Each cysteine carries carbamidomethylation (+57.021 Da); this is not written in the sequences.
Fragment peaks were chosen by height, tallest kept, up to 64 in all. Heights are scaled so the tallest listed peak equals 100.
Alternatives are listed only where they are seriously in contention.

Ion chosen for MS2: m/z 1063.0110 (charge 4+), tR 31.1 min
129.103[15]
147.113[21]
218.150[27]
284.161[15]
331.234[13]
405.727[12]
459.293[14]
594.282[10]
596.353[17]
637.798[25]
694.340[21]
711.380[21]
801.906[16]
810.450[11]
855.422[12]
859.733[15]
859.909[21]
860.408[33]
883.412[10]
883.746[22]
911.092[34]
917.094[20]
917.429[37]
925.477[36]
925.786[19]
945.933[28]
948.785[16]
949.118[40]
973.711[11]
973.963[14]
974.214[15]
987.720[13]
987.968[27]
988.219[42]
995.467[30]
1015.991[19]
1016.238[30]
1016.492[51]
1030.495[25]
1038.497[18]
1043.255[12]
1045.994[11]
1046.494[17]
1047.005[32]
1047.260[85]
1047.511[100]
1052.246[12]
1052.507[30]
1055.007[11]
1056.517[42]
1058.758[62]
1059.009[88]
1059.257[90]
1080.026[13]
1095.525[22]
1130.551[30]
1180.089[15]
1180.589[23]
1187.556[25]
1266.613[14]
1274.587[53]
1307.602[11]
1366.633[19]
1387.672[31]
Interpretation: TSLGPNGLDKMM[+15.9949]VDKDGDVTVTNDGATILSMMDVDHQIAK, probability 0.55; TSLGPNGLDKM[+15.9949]MVDKDGDVTVTNDGATILSMMDVDHQIAK, probability 0.40
Same sequence; the site is what is uncertain.
Protein: T-complex protein 1 subunit epsilon (CCT5, P48643)
Residues: 50-89
Measured neutral mass: 4248.015 Da
Explained peaks (best match):
mz,ion
129.103,y1-H2O
147.113,y1
218.150,y2
284.161,b3-H2O
331.234,y3
405.727,y7(2+)
459.293,y4
594.282,y10(2+)
596.353,y5
637.798,y11(2+)
694.340,y12(2+)
711.380,y6
810.450,y7
855.422,b9
859.733,b25(3+)
859.909,b16(2+)
860.408,b16(2+) iso1
883.412,b26(3+)
883.746,b26(3+) iso1
917.094,b27(3+)
917.429,b27(3+) iso1
925.477,y8
945.933,b18(2+)
987.720,y37(4+)
987.968,y37(4+) iso1
988.219,y37(4+) iso2
995.467,b19(2+)
1015.991,y38(4+)
1016.238,y38(4+) iso1
1016.492,y38(4+) iso2
1030.495,y19(2+)
1038.497,y9-H2O
1045.994,b20(2+)
1046.494,b20(2+) iso1
1047.005,precursor-CH4SO(4+)
1047.260,precursor-CH4SO(4+) iso1
1047.511,precursor-CH4SO(4+) iso2
1056.517,y9
1058.758,precursor-NH3(4+)
1059.009,precursor-NH3(4+) iso1
1059.257,precursor-NH3(4+) iso2
1080.026,y20(2+)
1095.525,b21(2+)
1130.551,y21(2+)
1180.089,y22(2+)
1180.589,y22(2+) iso1
1187.556,y10
1274.587,y11
1366.633,b27-NH3(2+)
1387.672,y12

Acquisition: Origin (species): Homo sapiens. Recorded for this sample: clinical group: histologically normal; time: fetal; material: ovary; extract: basic reversed-phase peptide fractionation; method: basic reversed-phase fractionation, LTQ Orbitrap Velos; fraction: 21. Peptides were produced with trypsin as the protease. Fragmentation mode: HCD.